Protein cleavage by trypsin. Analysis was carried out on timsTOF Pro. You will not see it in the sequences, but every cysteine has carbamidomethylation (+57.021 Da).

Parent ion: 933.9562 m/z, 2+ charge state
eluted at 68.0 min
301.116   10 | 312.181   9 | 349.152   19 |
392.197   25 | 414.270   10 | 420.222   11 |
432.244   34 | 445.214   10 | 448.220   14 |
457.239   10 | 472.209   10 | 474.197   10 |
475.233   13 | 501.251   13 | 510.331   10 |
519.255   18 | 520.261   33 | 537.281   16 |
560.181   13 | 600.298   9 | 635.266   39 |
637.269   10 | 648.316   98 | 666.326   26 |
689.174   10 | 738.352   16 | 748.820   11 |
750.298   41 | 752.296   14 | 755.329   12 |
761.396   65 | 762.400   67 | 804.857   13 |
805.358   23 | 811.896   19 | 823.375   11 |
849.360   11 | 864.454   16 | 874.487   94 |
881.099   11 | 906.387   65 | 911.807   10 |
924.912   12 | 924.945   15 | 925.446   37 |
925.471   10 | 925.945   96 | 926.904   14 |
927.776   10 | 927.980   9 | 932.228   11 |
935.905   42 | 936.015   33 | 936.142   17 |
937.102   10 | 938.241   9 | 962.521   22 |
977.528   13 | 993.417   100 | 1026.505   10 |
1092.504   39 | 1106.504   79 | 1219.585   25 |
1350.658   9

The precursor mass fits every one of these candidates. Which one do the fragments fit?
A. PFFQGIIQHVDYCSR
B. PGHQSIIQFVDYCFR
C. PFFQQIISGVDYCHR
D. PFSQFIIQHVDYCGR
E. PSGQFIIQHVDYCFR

Choice C (PFFQQIISGVDYCHR).

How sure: secure, 99%
Matched peaks: 312.181 = y2+, 392.197 = b3+, 472.209 = y3+, 520.261 = b4+, 635.266 = y4+, 648.316 = b5+, 738.352 = y12++, 750.298 = y5+, 761.396 = b6+, 811.896 = y13++, 849.360 = y6+, 874.487 = b7+, 906.387 = y7+, 924.945 = p-H2O++, 925.446 = p-NH3++, 993.417 = y8+, 1106.504 = y9+, 1219.585 = y10+